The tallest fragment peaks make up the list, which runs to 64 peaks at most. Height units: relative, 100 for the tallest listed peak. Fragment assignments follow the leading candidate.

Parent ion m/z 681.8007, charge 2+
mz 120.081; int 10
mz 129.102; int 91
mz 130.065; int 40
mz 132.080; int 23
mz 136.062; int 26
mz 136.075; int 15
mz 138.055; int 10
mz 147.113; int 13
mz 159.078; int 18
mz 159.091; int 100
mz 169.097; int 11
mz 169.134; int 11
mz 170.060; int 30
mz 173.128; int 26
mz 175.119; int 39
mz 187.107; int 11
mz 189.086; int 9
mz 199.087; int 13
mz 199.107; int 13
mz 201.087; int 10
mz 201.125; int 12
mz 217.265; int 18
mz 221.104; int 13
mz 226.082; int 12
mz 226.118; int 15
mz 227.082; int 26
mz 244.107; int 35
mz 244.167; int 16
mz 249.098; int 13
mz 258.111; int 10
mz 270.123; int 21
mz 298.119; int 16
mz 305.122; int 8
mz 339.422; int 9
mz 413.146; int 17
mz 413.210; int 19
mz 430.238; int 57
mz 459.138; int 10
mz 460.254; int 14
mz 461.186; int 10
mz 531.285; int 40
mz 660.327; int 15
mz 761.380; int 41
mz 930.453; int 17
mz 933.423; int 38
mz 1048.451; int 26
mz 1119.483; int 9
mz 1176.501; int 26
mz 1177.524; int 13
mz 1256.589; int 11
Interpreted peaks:
mz,ion
159.091,immonium W
175.119,y1
199.107,int(TP)
244.107,b2
413.210,y4-NH3
430.238,y4
531.285,y5
660.327,y6
761.380,y7
933.423,y9
1048.451,y10
1119.483,y11
1176.501,y12
Candidate: WGADGDTETPTGR (confidence 99%)
Monoisotopic mass: 1361.5848 Da
Mass error: +1.5 ppm
Share of listed intensity explained: 41%
Bond coverage: 9 of 12
Measured neutral mass: 1361.587 Da

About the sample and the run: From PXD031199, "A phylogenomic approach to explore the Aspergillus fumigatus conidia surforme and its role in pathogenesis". Conditions of this sample: material: conidial surface peptides (trypsin shaving); medium: potato dextrose agar. Proteins were proteolysed with trypsin. Which instrument? Q Exactive HF.